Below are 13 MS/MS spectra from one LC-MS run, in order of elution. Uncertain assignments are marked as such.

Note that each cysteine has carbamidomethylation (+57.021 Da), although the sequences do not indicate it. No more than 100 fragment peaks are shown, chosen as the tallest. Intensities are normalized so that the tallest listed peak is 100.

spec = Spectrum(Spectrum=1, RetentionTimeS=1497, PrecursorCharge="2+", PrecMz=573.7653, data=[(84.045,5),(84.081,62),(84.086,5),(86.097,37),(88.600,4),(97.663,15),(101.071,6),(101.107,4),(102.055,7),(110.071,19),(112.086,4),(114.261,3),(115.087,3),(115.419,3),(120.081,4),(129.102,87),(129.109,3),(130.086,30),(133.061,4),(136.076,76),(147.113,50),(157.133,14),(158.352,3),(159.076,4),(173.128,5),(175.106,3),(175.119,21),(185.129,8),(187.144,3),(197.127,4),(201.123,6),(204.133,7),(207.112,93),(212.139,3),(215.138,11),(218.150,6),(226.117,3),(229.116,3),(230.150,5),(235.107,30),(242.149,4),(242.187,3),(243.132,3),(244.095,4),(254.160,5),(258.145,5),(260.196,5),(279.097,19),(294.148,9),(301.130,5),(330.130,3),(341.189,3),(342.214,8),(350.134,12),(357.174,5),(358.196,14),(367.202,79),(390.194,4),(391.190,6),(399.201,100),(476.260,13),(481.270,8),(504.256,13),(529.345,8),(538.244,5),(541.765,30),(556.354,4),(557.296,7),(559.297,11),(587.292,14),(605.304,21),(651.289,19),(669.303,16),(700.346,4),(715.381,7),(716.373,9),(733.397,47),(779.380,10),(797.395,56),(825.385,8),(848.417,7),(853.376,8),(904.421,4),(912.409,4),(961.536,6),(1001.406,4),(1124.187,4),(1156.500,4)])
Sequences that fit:
#1 AYDPRSYM[Oxidation]K (confidence 0.75)
#2 something unlisted (confidence 0.25)
Peak identities: y1 +K (147.113); y2 +M[Oxidation] (294.148); y5 +RSY (700.346); y6 +P (797.395); y6^2 (399.201); y7 +D (912.409); y8^2 +Y (538.244); b2 +AY (235.107); b3 +D (350.134); b7 (853.376); y1-H2O (129.102); y1-NH3 (130.086); y2-CH4SO (230.150); y6-CH4SO (733.397); y6-H2O (779.380); y6-CH4SO^2 (367.202); y6-H2O^2 (390.194); a2 (207.112); a7 (825.385); parent-CH4SO^2 (541.765); internal PRSY (504.256); internal PRSYM[Oxidation] (651.289); imm. K-NH3 (84.081); imm. K (101.107); imm. R-NH3 (112.086); imm. Y (136.076)

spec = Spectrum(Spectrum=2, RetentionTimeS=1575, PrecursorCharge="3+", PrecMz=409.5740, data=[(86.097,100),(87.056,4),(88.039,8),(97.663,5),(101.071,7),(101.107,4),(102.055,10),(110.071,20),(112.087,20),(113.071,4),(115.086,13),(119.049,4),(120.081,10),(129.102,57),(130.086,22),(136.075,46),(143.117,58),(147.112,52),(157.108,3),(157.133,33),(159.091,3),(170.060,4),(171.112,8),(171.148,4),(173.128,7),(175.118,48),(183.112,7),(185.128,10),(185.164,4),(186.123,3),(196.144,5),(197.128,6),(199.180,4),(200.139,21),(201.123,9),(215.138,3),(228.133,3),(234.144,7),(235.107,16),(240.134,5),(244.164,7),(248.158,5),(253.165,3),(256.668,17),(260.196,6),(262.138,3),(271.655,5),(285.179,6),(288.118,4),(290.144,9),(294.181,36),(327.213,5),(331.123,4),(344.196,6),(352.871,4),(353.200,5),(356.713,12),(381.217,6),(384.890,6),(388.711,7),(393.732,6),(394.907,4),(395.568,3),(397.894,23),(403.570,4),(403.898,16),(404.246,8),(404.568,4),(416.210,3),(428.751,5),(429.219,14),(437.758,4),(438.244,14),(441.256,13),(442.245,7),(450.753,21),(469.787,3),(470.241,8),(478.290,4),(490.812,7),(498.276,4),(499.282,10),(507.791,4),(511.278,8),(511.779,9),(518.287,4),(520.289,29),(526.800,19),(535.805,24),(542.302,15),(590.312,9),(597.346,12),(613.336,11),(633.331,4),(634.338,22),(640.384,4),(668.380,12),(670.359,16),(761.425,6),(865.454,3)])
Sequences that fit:
#1 GIRNVGALRDR (confidence 0.98)
Error: -0.1 ppm
Share of listed intensity explained: 40%
Bonds covered: 8 of 10
Peak identities: y1 +R (175.118); y2 +D (290.144); y6^2 (344.196); y7^2 +V (393.732); y8^2 +N (450.753); y9^3 +R (352.871); b2 +GI (171.112); b3 +R (327.213); b4 +N (441.256); b6 +VG (597.346); b7 +A (668.380); b10^2 +LRD (526.800); y1-H2O (157.108); y3-NH3 (429.219); y4-NH3 (542.302); y4-NH3^2 (271.655); y5-NH3 (613.336); y6-NH3 (670.359); y8-NH3^2 (442.245); y9-NH3^2 (520.289); b10-NH3^2 (518.287); a2 (143.117); a7 (640.384); parent-H2O^3 (403.570); parent-NH3^3 (403.898); internal VGA (228.133); imm. L/I (86.097); imm. N (87.056); imm. D (88.039); imm. R-NH3 (112.087)

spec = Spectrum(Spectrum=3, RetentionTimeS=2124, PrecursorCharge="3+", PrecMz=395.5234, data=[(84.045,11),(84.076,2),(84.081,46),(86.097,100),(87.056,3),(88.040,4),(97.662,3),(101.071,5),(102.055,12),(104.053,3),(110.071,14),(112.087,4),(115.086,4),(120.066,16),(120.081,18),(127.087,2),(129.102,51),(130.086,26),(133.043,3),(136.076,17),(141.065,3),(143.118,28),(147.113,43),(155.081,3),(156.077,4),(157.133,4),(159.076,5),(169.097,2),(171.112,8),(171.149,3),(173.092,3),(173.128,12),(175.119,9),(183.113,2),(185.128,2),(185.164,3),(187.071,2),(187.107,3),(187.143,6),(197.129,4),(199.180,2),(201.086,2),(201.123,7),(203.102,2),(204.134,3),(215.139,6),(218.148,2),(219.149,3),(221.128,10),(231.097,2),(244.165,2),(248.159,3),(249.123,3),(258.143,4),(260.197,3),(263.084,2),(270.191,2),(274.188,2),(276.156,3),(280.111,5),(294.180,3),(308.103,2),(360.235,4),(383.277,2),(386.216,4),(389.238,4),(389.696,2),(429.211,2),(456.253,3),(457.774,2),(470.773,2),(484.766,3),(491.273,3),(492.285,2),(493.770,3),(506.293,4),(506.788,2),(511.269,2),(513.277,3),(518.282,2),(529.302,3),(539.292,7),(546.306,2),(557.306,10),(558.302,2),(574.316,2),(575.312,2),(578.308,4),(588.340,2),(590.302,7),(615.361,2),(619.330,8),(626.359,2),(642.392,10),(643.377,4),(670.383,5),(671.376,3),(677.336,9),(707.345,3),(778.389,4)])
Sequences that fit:
#1 CFVAESMGRK (confidence 0.85)
#2 something unlisted (confidence 0.15)
Error: +0.5 ppm
Share of listed intensity explained: 35%
Bonds covered: 7 of 9
Peak identities: y1 +K (147.113); y3 +GR (360.235); y4 +M (491.273); y5 +S (578.308); y6 +E (707.345); y7 +A (778.389); y7^2 (389.696); b2 +CF (308.103); y1-H2O (129.102); y1-NH3 (130.086); a1 (133.043); a2 (280.111); imm. E-H2O (84.045); imm. K-NH3 (84.081); imm. E (102.055); imm. M (104.053); imm. R-NH3 (112.087); imm. F (120.081)

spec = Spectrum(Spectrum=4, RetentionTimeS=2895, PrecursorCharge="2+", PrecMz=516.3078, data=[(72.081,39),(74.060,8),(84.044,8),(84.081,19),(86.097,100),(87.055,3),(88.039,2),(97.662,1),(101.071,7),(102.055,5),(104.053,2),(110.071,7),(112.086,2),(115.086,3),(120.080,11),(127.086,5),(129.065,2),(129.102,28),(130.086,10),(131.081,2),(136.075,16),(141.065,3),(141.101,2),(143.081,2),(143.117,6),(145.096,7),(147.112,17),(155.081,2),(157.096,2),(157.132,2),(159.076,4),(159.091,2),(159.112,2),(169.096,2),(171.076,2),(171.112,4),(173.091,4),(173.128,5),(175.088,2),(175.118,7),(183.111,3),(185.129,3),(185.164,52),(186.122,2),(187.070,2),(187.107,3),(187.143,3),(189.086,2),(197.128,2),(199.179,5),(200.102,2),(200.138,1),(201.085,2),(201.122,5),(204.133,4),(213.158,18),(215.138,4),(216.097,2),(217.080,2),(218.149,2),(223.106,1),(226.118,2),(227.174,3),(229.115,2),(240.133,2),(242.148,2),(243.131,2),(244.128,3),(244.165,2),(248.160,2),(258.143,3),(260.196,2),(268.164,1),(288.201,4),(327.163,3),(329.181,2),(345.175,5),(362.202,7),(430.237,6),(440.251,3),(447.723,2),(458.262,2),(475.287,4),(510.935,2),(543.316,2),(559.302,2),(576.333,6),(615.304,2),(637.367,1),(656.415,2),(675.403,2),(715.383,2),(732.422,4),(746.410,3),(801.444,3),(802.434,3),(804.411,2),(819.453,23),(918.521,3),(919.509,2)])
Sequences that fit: unidentified

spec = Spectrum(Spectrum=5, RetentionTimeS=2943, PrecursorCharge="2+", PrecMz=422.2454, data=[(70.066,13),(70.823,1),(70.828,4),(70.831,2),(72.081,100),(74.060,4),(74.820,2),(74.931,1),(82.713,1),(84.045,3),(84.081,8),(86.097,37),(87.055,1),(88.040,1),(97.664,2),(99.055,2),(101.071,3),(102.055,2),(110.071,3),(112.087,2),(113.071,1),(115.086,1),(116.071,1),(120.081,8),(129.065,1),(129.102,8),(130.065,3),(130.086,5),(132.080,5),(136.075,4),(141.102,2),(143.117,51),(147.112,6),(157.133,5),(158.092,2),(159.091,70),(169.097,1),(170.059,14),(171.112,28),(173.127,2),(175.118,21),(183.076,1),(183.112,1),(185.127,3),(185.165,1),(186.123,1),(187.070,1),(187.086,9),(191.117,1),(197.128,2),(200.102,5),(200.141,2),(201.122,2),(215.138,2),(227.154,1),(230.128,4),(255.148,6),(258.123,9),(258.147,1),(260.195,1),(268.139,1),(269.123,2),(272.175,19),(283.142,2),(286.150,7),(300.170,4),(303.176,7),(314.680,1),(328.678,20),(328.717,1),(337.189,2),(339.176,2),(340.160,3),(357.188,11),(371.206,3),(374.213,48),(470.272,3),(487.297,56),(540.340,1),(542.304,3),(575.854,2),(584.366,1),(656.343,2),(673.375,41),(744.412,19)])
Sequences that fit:
#1 VAWIAQR (confidence 0.95)
Error: -0.0 ppm
Share of listed intensity explained: 78%
Bonds covered: 6 of 6
Peak identities: y1 +R (175.118); y2 +Q (303.176); y3 +A (374.213); y4 +I (487.297); y5 +W (673.375); y5^2 (337.189); y6 +A (744.412); b2 +VA (171.112); b3 +W (357.188); b4 +I (470.272); y1-NH3 (158.092); y2-NH3 (286.150); y5-NH3 (656.343); y5-NH3^2 (328.678); a2 (143.117); internal IA-CO (157.133); internal IA (185.127); internal AQ (200.102); internal AW-CO (230.128); internal AW (258.123); internal WI-CO (272.175); internal WI (300.170); internal AWI (371.206); imm. V (72.081); imm. Q-NH3 (84.045); imm. L/I (86.097); imm. Q (101.071); imm. R-NH3 (112.087); imm. W (159.091)

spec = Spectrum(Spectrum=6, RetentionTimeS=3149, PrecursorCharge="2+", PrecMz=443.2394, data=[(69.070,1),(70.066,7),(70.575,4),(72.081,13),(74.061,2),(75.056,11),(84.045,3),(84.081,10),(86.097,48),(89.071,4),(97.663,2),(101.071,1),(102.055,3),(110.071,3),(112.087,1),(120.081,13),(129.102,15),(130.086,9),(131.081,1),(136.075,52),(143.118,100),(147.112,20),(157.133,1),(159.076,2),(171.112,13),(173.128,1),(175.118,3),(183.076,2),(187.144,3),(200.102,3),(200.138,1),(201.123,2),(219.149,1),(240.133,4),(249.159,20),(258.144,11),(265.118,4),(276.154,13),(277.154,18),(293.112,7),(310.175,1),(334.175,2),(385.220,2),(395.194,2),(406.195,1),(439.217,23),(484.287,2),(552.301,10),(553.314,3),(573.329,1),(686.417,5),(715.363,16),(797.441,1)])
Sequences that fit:
#1 GIYLYEK (confidence 0.75)
#2 something unlisted (confidence 0.25)
Peak identities: y1 +K (147.112); y2 +E (276.154); y3 +Y (439.217); y4 +L (552.301); y5 +Y (715.363); b2 +GI (171.112); b3 +Y (334.175); y1-H2O (129.102); y1-NH3 (130.086); y2-H2O (258.144); a2 (143.118); internal IY-CO (249.159); internal YE-CO (265.118); internal IY (277.154); internal YE (293.112); internal LYE (406.195); imm. E-H2O (84.045); imm. K-NH3 (84.081); imm. L/I (86.097); imm. E (102.055); imm. Y (136.075)

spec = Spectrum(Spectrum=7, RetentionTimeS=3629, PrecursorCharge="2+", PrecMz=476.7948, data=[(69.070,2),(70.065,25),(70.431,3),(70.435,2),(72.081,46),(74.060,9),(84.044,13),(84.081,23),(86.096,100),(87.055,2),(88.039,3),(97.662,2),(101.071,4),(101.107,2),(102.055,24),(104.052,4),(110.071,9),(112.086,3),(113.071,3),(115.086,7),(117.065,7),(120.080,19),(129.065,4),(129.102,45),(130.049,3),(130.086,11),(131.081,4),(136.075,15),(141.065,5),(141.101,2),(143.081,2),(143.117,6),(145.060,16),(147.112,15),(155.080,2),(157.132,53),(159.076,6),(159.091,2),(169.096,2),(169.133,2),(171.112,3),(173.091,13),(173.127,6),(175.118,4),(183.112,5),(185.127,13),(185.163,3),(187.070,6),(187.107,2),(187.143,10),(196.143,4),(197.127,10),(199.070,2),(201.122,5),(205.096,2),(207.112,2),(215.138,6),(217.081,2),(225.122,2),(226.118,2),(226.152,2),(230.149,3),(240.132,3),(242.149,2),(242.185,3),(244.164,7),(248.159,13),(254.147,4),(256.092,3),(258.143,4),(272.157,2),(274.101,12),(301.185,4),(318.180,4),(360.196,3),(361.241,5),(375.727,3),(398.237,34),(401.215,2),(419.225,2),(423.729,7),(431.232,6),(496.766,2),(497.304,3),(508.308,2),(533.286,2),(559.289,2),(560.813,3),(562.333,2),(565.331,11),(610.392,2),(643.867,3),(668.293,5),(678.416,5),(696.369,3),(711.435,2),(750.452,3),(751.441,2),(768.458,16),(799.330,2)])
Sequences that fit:
#1 AIGTLVPGPK (confidence 0.99)
Error: -0.3 ppm
Share of listed intensity explained: 59%
Bonds covered: 8 of 9
Peak identities: y1 +K (147.112); y2 +P (244.164); y3 +G (301.185); y4 +P (398.237); y5 +V (497.304); y6 +L (610.392); y7 +T (711.435); y8 +G (768.458); b2 +AI (185.127); b3 +G (242.149); y1-H2O (129.102); y1-NH3 (130.086); y2-H2O (226.152); y8-H2O (750.452); y8-H2O^2 (375.727); a2 (157.132); internal GT-CO (131.081); internal GT-H2O (141.065); internal IG-CO (143.117); internal PG (155.080); internal GT (159.076); internal VP-CO (169.133); internal IG (171.112); internal TL-CO (187.143); internal VP (197.127); internal TL (215.138); internal VPG (254.147); internal IGT (272.157); imm. P (70.065); imm. V (72.081); imm. T (74.060); imm. K-NH3 (84.081); imm. L/I (86.096); imm. K (101.107)

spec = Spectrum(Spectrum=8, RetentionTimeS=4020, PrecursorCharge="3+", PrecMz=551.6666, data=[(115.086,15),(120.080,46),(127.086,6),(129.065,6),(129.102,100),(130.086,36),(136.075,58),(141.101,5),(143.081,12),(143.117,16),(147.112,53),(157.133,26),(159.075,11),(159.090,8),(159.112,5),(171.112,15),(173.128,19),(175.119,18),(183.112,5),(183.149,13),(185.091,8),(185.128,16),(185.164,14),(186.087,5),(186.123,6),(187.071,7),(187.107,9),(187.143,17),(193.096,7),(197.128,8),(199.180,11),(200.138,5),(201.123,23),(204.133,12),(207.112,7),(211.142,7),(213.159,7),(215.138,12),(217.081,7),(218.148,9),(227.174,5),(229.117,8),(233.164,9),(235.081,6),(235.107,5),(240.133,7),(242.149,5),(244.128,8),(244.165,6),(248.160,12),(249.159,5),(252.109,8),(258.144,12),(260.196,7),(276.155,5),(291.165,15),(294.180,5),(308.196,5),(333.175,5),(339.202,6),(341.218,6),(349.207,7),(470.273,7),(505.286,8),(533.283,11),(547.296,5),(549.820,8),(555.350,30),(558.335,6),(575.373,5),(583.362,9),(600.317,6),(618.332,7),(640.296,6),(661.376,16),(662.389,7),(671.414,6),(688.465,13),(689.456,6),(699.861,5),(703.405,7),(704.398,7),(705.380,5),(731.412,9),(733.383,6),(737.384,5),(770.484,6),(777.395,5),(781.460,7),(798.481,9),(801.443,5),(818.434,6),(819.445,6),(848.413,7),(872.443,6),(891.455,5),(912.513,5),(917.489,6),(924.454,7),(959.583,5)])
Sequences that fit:
#1 RVNYKPLQVPPLTK (confidence 0.50)
#2 something unlisted (confidence 0.50)
Peak identities: y1 +K (147.112); y2 +T (248.160); y5 +PPL (555.350); b4 (533.283); b5 +K (661.376); b9^2 (549.820); b12^2 +PPL (703.405); y1-H2O (129.102); y1-NH3 (130.086); b2-NH3^2 (120.080); b4-H2O^2 (258.144); a4 (505.286); internal VPP (294.180); internal PPL (308.196); internal PLQ (339.202); internal LQV (341.218); imm. Y (136.075)

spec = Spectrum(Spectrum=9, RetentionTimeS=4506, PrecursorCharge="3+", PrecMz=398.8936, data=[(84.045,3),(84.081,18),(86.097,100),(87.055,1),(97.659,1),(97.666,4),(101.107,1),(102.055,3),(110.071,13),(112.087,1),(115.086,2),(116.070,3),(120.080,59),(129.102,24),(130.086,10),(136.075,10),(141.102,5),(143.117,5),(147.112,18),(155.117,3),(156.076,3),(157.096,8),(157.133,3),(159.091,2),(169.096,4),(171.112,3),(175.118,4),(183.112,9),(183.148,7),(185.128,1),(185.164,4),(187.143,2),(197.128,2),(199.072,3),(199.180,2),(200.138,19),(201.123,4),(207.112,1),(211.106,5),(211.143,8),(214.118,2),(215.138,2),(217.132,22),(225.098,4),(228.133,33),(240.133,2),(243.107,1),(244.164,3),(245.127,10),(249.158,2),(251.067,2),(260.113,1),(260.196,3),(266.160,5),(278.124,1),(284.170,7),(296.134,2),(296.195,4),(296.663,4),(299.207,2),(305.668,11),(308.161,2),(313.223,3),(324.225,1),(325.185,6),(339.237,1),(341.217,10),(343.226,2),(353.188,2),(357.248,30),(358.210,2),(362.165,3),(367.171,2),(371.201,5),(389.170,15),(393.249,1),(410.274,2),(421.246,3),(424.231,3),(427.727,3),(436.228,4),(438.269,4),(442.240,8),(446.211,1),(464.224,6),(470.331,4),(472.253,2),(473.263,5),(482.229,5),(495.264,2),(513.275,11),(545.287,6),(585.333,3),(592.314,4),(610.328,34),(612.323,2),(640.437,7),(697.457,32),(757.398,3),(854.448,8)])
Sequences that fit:
#1 GVLARMEYKK (confidence 0.50)
#2 something unlisted (confidence 0.50)
Peak identities: y1 +K (147.112); y3 +YK (438.269); y6 +RME (854.448); y6^2 (427.727); b2 +GV (157.096); b4 +LA (341.217); b7 +RME (757.398); y1-NH3 (130.086); y3-NH3 (421.246); a2 (129.102); a4 (313.223); imm. E-H2O (84.045); imm. K-NH3 (84.081); imm. L/I (86.097); imm. K (101.107); imm. E (102.055); imm. R-NH3 (112.087); imm. Y (136.075)

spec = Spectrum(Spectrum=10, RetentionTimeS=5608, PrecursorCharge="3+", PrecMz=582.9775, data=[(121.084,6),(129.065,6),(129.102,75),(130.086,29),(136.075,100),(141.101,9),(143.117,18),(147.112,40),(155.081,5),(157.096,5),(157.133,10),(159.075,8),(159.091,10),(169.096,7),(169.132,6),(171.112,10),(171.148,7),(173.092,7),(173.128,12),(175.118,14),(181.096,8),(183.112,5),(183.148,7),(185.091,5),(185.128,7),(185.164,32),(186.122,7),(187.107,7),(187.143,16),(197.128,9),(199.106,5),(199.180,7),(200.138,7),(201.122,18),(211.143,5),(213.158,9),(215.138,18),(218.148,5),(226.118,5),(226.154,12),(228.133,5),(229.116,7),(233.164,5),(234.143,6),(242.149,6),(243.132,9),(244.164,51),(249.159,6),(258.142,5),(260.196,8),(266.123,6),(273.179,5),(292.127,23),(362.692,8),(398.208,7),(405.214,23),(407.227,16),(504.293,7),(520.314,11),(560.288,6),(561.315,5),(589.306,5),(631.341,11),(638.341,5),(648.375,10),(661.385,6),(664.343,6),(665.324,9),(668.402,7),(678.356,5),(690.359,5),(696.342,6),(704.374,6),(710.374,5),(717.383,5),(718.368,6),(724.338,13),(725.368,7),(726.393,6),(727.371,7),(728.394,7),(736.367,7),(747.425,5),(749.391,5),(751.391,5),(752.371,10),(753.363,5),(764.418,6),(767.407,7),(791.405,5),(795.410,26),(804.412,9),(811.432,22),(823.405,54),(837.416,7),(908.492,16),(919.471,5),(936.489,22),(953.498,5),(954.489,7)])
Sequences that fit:
#1 VGFREYAIYQIYPK (confidence 0.99)
Error: -2.0 ppm
Share of listed intensity explained: 47%
Bonds covered: 10 of 13
Peak identities: y1 +K (147.112); y2 +P (244.164); y3 +Y (407.227); y4 +I (520.314); y5 +Q (648.375); y6 +Y (811.432); b2 +VG (157.096); b5 +FRE (589.306); b6 +Y (752.371); b7 +A (823.405); b8 +I (936.489); y1-NH3 (130.086); y2-H2O (226.154); y5-NH3 (631.341); b8-NH3 (919.471); a2 (129.102); a5 (561.315); a7 (795.410); a8 (908.492); internal IYQ (405.214); imm. Y (136.075)

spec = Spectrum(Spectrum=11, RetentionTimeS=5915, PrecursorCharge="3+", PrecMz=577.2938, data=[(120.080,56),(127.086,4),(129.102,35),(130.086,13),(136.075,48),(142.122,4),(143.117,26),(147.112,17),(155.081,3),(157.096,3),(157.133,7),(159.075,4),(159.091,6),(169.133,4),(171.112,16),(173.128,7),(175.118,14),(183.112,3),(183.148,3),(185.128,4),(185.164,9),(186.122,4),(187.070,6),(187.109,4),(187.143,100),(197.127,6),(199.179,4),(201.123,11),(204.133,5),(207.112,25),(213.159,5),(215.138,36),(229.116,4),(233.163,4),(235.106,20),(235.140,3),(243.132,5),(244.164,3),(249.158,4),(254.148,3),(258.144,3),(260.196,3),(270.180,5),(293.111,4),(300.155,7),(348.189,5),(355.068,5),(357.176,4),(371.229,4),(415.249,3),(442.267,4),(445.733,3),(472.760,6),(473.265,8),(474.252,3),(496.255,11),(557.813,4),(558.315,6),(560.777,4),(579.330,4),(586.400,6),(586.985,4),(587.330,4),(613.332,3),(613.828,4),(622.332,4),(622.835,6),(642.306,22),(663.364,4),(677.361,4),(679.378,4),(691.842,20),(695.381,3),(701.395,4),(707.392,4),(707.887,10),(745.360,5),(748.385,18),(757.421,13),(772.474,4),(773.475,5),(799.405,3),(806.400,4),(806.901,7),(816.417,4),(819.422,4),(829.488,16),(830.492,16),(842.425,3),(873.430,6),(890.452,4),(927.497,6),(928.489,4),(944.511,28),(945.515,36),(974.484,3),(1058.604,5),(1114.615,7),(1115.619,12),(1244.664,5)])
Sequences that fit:
#1 AYLVYETPFWRER (confidence 0.95)
Error: -1.6 ppm
Share of listed intensity explained: 27%
Bonds covered: 7 of 12
Peak identities: y1 +R (175.118); y6 (890.452); y6^2 (445.733); y7^2 +T (496.255); y8^2 +E (560.777); y9^2 +Y (642.306); y10^2 +V (691.842); y11^2 +L (748.385); b2 +AY (235.106); b3 +L (348.189); y6-NH3 (873.430); y7-NH3 (974.484); a2 (207.112); imm. F (120.080); imm. Y (136.075); imm. W (159.091)

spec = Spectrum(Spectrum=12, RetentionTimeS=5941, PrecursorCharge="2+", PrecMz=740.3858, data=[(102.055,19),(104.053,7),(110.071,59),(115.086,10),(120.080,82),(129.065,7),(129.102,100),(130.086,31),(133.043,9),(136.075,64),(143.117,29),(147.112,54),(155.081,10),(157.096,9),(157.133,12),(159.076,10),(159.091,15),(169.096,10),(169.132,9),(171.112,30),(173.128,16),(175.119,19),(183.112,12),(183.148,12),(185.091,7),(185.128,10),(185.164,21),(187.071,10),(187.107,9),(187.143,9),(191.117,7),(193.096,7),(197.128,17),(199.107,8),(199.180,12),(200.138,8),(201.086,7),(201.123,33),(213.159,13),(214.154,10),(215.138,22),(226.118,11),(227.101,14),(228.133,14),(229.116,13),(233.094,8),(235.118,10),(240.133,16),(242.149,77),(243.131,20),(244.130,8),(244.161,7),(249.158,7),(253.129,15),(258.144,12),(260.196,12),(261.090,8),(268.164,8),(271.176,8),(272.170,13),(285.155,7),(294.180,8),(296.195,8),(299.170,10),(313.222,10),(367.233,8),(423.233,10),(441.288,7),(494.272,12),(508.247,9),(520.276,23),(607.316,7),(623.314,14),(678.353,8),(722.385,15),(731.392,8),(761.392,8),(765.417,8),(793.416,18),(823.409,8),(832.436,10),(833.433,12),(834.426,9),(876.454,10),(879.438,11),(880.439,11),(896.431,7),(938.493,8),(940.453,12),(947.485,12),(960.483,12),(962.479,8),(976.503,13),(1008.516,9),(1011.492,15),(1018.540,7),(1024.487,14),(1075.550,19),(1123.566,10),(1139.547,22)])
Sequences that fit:
#1 AGIVGAAM[Oxidation]AVEAGLHP (confidence 0.99)
Error: +1.3 ppm
Share of listed intensity explained: 23%
Bonds covered: 11 of 15
Peak identities: y2 +HP (253.129); y4 +GL (423.233); y5 +A (494.272); y6 +E (623.314); y7 +V (722.385); y8 +A (793.416); y9 +M[Oxidation] (940.453); y10 +A (1011.492); y12 +GA (1139.547); b2 +AG (129.065); b3 +I (242.149); y2-H2O (235.118); y9-CH4SO (876.454); y10-CH4SO (947.485); y12-CH4SO (1075.550); a3 (214.154); imm. E (102.055); imm. M (104.053); imm. H (110.071)

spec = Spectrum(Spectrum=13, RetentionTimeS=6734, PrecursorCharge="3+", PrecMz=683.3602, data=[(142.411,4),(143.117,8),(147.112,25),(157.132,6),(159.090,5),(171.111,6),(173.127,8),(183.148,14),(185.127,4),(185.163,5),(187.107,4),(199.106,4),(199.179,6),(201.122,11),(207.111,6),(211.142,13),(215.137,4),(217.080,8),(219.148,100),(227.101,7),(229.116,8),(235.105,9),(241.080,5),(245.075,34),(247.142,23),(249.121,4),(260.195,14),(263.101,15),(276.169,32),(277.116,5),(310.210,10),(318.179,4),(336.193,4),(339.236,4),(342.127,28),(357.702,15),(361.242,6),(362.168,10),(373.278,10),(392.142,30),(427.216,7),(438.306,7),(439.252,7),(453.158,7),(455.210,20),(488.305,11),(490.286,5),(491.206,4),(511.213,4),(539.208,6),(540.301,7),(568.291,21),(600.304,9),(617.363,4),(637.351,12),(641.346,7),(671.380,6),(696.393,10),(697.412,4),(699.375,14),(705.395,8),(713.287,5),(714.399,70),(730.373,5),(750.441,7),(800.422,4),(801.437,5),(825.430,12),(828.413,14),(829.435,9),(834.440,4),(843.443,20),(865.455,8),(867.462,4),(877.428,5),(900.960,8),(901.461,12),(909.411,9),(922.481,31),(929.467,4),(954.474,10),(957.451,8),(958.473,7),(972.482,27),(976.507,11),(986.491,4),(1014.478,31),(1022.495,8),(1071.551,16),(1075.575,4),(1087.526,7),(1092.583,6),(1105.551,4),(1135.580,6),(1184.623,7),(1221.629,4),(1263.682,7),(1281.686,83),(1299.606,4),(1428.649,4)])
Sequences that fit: no reliable match

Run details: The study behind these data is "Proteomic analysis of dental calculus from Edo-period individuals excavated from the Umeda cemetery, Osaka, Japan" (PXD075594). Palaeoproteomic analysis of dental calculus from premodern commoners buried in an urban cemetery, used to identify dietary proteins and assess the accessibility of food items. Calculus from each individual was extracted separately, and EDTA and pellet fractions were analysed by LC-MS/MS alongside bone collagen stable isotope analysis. The sample: organism: Homo sapiens; material: dental calculus (archaeological). The digestion used trypsin. Fragmentation was carried out by HCD, with Q Exactive Plus as the instrument.